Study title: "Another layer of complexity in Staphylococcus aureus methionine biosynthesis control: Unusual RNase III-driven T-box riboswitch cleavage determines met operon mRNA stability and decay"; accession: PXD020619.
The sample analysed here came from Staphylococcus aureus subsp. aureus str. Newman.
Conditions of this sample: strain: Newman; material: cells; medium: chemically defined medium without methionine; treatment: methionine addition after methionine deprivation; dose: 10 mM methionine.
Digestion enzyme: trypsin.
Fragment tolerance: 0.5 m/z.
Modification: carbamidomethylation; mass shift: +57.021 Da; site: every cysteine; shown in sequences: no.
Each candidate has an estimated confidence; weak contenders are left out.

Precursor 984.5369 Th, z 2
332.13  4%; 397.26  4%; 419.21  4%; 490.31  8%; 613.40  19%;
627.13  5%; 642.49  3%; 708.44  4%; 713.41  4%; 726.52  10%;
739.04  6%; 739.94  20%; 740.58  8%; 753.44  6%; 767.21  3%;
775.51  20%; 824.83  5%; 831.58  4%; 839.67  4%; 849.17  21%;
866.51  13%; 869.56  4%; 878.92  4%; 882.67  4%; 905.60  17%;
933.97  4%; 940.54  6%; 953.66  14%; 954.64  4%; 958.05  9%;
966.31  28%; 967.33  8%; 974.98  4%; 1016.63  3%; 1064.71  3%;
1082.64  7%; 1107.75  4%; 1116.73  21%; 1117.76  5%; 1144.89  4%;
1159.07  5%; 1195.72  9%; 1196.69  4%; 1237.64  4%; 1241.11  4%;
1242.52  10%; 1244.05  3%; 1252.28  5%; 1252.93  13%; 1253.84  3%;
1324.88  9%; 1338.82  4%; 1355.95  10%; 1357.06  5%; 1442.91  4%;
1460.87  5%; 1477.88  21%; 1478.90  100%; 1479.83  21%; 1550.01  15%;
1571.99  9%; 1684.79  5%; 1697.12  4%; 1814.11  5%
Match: SALFAPEK(+8.01)YNIISEIEK(+8.01) (confidence 0.99)
PTMs: a heavy SILAC label on K8 and a heavy SILAC label on K17; Calculated monoisotopic mass: 1967.0586 Da; Share of listed intensity explained: 64%; Bond coverage: 13 of 16; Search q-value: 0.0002; Observed mass: 1967.059 Da; Residues the ladder does not order: S1-A2, P6-E7, I15-E16
Peaks accounted for:
1478.90	y12
1479.83	y12 13C
1116.73	y9
849.17	y14^2
775.51	y13^2
739.94	y12^2
613.40	y5
905.60	y15^2
1550.01	y13
953.66	y8
1252.93	y10
1355.95	b12
1242.52	b11
726.52	y6
1571.99	b14
490.31	b5
1814.11	b16
627.13	y10^2
1357.06	b12 13C
1117.76	y9 13C
1460.87	y12-18
1338.82	b12-17
397.26	y3
839.67	y7
954.64	y8 13C
1442.91	b13
419.21	b4
708.44	y6-18
1697.12	y14
1253.84	y10 13C